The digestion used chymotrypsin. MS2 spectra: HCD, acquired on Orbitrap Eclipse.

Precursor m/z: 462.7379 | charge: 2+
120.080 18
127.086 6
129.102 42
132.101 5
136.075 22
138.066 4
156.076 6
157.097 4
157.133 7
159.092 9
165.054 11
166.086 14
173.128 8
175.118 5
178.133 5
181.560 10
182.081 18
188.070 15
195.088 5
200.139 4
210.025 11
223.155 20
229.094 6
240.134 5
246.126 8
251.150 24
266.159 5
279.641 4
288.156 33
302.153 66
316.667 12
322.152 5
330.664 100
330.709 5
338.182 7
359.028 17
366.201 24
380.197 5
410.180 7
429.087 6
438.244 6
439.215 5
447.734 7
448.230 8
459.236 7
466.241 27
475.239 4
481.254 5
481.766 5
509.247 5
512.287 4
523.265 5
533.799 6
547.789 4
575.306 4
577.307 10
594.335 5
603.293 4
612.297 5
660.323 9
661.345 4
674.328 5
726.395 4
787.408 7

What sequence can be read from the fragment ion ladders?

A precursor at m/z 462.7379 with charge 2+ means a neutral mass of 923.461 Da.

y series | from C-terminus | start H2O + H+ (19.018):
y1 166.086: +147.068 = F
y ion 459.236: +293.150 = perhaps H + R (order unknown)
y ion 674.328: +215.092 = perhaps N + T, or Q + S (order unknown)
y ion 787.408: +113.080 = L/I
Last y ion to MH+: 137.06 = H

Series: b; read from: N-terminus; start: a proton (1.007):
b2 251.150: +250.143 = perhaps H + L/I (order unknown)
b3 338.182: +87.032 = S
b4 466.241: +128.059 = Q
b5 603.293: +137.052 = H
b6 660.323: +57.030 = G
Last b ion to whole peptide (MH+, less water): 246.13 = perhaps F + V (order unknown)

The complement of y 166.086 lies 99.07 from b 660.323: V

Matched peptide: HLSQHGVF. Calculated mass: 923.461 Da. Caveat: nothing in these steps tells L from I.

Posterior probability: 99%
Ion assignments:
120.080 → immonium F
129.102 → GV-CO internal
157.097 → GV internal
166.086 → y1
195.088 → HG internal
223.155 → a2
251.150 → b2
302.153 → b5 2+
322.152 → b6-NH3 2+
330.664 → b6 2+
338.182 → b3
380.197 → b7 2+
410.180 → SQHG internal
438.244 → a4
448.230 → b4-H2O
459.236 → y4
466.241 → b4
575.306 → a5
603.293 → b5
660.323 → b6
674.328 → y6
787.408 → y7